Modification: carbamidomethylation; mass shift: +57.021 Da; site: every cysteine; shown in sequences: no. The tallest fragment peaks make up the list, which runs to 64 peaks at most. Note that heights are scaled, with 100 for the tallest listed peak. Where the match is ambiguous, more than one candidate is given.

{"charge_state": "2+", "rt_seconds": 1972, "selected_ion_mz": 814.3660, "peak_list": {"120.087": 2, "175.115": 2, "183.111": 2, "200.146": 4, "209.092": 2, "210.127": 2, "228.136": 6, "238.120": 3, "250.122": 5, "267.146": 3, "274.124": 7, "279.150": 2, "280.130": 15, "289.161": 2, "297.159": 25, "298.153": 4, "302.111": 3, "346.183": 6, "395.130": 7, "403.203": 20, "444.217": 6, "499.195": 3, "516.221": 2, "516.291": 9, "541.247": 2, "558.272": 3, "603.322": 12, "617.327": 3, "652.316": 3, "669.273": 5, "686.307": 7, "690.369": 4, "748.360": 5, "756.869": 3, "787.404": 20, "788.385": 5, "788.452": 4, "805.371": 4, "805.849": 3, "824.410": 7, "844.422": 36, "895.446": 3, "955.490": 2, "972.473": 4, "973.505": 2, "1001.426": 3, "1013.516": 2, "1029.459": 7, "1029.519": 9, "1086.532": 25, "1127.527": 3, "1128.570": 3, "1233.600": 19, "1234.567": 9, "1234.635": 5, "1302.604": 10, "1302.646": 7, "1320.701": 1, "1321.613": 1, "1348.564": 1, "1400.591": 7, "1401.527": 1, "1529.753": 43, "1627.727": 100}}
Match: NLS[Phospho]FGGQGPSSLGGNR
Match confidence: 0.99
Calculated monoisotopic mass: 1626.7151 Da | Intensity explained: 63% | Neutral mass: 1626.717 Da | Order not fixed by the main ion series: N1-L2, P9-S10, N15-R16
Fragment ions: b2-18 210.13 | b2 228.14 | y2 289.16 | b3-98 297.16 | y3 346.18 | b3 395.13 | y4 403.20 | b4-98 444.22 | y5 516.29 | b6-98 558.27 | y6 603.32 | y8 787.40 | parent-18(2+) 805.37 | parent-17(2+) 805.85 | y9 844.42 | y10 972.47 | y11 1029.52 | y12 1086.53 | b12-98 1127.53 | y13 1233.60 | y14-98 1302.60 | y14 1400.59 | parent 1627.73

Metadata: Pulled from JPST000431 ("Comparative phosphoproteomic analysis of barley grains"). The study asks how abscisic acid signalling through protein phosphorylation changes during after-ripening, when barley seed dormancy is lost. Phosphoproteomes of embryos from barley grains were compared. Digestion protease: trypsin. Spectrometer: TripleTOF 5600.